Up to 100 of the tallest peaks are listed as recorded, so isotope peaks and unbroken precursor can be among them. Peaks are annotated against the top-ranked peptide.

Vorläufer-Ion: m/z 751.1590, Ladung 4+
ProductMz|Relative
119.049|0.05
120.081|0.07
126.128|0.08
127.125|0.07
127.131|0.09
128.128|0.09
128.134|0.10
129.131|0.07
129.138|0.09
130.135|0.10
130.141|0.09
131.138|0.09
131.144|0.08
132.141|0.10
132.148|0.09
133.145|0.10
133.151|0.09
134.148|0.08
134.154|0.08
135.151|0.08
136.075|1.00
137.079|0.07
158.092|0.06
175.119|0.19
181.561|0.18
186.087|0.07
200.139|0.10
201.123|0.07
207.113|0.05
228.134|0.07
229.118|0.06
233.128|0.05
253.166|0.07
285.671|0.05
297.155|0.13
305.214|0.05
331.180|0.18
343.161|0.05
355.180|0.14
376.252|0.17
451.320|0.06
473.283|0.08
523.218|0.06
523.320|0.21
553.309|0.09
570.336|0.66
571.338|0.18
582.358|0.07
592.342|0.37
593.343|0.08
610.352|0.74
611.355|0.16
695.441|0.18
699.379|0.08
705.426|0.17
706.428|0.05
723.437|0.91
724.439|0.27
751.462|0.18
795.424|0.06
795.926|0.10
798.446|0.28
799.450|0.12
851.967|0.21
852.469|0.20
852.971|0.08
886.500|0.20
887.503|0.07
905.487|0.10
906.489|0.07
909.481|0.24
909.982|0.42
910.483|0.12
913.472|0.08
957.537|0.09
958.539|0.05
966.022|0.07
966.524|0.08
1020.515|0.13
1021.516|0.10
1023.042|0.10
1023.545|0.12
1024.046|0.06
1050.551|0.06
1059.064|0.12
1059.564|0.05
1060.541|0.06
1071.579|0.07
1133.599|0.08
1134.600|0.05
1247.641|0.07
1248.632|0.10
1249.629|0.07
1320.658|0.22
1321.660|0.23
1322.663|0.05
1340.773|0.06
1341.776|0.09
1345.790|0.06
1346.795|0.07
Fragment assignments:
175.12,y1
473.28,y4
570.34,y5
285.67,y5++
699.38,y6
798.45,y7
913.47,y8
1060.54,y9
1320.66,y11
795.42,y13++
851.97,y14++
909.48,y15++
966.02,y16++
1023.04,y17++
376.25,b1
523.32,b2
610.35,b3
723.44,b4
886.50,b5
957.54,b6
1071.58,b7
158.09,y1-NH3
553.31,y5-NH3
592.34,b3-H2O
705.43,b4-H2O
582.36,a3
695.44,a4
186.09,internal-AN
200.14,internal-NI-CO
201.12,internal-SL
228.13,internal-NI
229.12,internal-ID
297.16,internal-PAQ
343.16,internal-NID
523.22,internal-PYFD
120.08,Imm-F
136.08,Imm-Y
305.21,cleaved tag
126.13,reporter
127.13,reporter
127.13,reporter
128.13,reporter
128.13,reporter
129.13,reporter
129.14,reporter
130.14,reporter
130.14,reporter
131.14,reporter
131.14,reporter
132.14,reporter
132.15,reporter
133.15,reporter
133.15,reporter
134.15,reporter
134.15,reporter
135.15,reporter
137.08,Imm-Y isotope
571.34,y5 isotope
593.34,b3-H2O isotope
611.36,b3 isotope
706.43,b4-H2O isotope
724.44,b4 isotope
795.93,y13++ isotope
799.45,y7 isotope
852.47,y14++ isotope
852.97,y14++ 2nd isotope
887.50,b5 isotope
909.98,y15++ isotope
910.48,y15++ 2nd isotope
958.54,b6 isotope
966.52,y16++ isotope
1023.55,y17++ isotope
1024.05,y17++ 2nd isotope
1321.66,y11 isotope
1322.66,y11 2nd isotope
What it could be:
1. [TMTpro]-AFSLYANIDILRPYFDVEPAQVR | very strong, 99%
Modifications: a TMTpro tag on the N-terminus | Bonds covered: 18 of 22 | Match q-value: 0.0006 | Source protein: Protein YIPF3 (YIPF3, Q9GZM5) | Taxon: Homo sapiens | Neutral mass: 3000.607 Da | Stretches of unproven order: L11-R12, P13-Y14, A20-V22

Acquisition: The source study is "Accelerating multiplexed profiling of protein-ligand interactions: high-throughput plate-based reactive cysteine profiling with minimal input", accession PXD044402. The sample was sourced from Homo sapiens. Recorded for this sample: strain: HEK293T; material: cell lysate; extract: DBIA-labelled cysteine peptides, streptavidin enrichment. The digest was prepared with trypsin. The instrument in this experiment was Orbitrap Eclipse; ions were fragmented by HCD.